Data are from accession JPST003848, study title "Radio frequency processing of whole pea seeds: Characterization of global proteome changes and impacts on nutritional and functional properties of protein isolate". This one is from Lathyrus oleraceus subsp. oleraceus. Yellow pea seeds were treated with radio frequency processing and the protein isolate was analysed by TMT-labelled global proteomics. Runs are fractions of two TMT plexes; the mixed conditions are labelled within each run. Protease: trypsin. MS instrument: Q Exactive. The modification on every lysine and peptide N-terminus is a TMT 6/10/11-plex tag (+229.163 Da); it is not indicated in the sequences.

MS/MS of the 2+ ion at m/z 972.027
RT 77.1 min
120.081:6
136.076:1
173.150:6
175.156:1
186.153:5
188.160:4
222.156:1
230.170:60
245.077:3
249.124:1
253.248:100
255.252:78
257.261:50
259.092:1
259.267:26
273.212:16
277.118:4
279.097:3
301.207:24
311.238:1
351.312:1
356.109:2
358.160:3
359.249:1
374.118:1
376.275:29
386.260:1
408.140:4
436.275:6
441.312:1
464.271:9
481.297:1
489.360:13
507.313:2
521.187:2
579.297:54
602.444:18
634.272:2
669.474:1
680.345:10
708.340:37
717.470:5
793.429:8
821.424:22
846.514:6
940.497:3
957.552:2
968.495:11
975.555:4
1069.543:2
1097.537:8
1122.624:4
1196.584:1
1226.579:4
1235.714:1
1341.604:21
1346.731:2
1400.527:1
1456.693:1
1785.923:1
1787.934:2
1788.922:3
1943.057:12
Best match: AYDELFEEDLLK
Confidence: confident
Mods: only the fixed ones; Theoretical neutral mass: 1942.0341 Da; Explained intensity: 57%; Protein: Annexin (KIW84_056064, A0A9D4WX61); Organism: Pisum sativum; Precursor neutral mass: 1942.039 Da; Residues whose order the peaks leave open: none
Interpreted peaks:
376.275,y1
489.360,y2
602.444,y3
717.470,y4
846.514,y5
975.555,y6
1122.624,y7
1235.714,y8
301.207,b1
464.271,b2
579.297,b3
708.340,b4
821.424,b5
968.495,b6
1097.537,b7
1226.579,b8
1341.604,b9
359.249,y1-NH3
957.552,y6-H2O
1346.731,y9-H2O
273.212,a1
436.275,a2
680.345,a4
793.429,a5
940.497,a6
1069.543,a7
245.077,int(DE)
249.124,int(FE-CO)
259.092,int(EE)
277.118,int(FE)
279.097,int(YD)
356.109,int(EED-H2O)
358.160,int(DEL)
374.118,int(EED)
408.140,int(YDE)
521.187,int(FEED)
120.081,imm F
136.076,imm Y
230.170,intact tag